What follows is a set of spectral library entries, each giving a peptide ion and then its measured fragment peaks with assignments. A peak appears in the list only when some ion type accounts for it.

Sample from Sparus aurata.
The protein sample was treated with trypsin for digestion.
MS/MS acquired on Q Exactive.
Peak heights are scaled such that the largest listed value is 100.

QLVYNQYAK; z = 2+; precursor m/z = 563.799
(84.044, 21%) imm Q-NH3, (84.081, 19%) imm K-NH3, (86.096, 100%) imm L/I, (101.071, 24%) a(1), (129.101, 23%) y(1)-H2O, (130.085, 15%) y(1)-NH3, (136.075, 57%) imm Y, (147.112, 28%) y(1), (214.153, 37%) a(2), (218.148, 14%) y(2)
(224.138, 20%) b(2)-H2O, (242.148, 14%) b(2), (243.107, 8%) int. NQ, (323.205, 9%) b(3)-H2O, (381.210, 14%) y(3), (406.169, 12%) int. YNQ, (509.269, 7%) y(4), (554.789, 24%) prec-H2O++, (623.311, 21%) y(5), (728.367, 9%) b(6)-H2O
(786.372, 36%) y(6), (885.440, 22%) y(7)
Chance of being right: 0.99